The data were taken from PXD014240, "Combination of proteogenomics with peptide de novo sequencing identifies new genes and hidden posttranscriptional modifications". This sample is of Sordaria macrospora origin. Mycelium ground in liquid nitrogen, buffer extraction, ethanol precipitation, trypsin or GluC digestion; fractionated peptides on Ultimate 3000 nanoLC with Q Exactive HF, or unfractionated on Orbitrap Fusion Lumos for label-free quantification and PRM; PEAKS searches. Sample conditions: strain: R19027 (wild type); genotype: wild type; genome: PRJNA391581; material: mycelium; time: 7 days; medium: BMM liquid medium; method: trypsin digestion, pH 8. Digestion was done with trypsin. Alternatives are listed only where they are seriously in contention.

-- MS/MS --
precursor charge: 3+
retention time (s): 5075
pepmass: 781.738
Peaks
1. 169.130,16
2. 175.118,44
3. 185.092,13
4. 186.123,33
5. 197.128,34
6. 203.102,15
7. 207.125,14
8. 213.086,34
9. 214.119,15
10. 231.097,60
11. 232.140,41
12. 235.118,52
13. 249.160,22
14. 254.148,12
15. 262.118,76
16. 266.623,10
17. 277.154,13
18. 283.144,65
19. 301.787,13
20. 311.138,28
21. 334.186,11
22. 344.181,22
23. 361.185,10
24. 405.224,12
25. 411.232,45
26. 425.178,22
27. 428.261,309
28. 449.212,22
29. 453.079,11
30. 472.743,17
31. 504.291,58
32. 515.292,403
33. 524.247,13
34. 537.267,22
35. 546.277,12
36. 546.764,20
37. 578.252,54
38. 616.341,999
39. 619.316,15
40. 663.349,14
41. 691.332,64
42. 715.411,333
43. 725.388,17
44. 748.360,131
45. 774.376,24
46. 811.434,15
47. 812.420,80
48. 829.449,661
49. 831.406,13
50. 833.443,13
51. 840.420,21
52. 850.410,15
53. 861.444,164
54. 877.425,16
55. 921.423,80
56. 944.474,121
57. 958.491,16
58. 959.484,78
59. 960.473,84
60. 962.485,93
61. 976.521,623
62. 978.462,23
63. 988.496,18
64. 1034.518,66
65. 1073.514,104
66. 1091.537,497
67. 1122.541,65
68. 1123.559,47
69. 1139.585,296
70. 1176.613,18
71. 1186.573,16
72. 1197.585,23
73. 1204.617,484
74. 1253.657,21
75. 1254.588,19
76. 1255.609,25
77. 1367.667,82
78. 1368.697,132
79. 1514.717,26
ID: GLPHVDEITELYFNVTSPVGR 0.99
PTMs: none | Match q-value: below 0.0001 | From protein: Aminoglycoside phosphotransferase domain-containing protein (SMACR_00446, A0A8S8ZSL1) | Residues: 283-303 | Species: Sordaria macrospora
Matched peaks:
m/z 616.341: y6
m/z 829.449: y8
m/z 976.521: y9
m/z 1091.537: b10
m/z 1204.617: b11
m/z 515.292: y5
m/z 715.411: y7
m/z 428.261: y4
m/z 1139.585: y10
m/z 861.444: b8
m/z 748.360: b7
m/z 944.474: b9-H2O
m/z 1073.514: b10-H2O
m/z 962.485: b9
m/z 1367.667: b12
m/z 812.420: y8-NH3
m/z 959.484: y9-NH3
m/z 262.118: int FN
m/z 283.144: int YF-CO
m/z 1122.541: y10-NH3
m/z 231.097: int TE
m/z 504.291: b5
m/z 578.252: int PHVDE
m/z 235.118: int PH
m/z 411.232: y4-NH3
m/z 175.118: y1
m/z 232.140: y2
m/z 213.086: int TE-H2O
m/z 197.128: int PV
m/z 186.123: int NV-CO
m/z 311.138: int YF
m/z 344.181: int EIT
m/z 537.267: b10-H2O++
m/z 425.178: int YFN
m/z 249.160: int LY-CO
m/z 449.212: int PHVD
m/z 472.743: b9-H2O++
m/z 811.434: y8-H2O
m/z 214.119: int NV
m/z 619.316: b6
m/z 203.102: int TE-CO
m/z 207.125: int PH-CO
m/z 524.247: int YFNV
m/z 185.092: int SP
m/z 277.154: int LY
m/z 254.148: int PVG
m/z 405.224: b4
m/z 546.277: b10++
m/z 334.186: int PHV
m/z 361.185: int FNV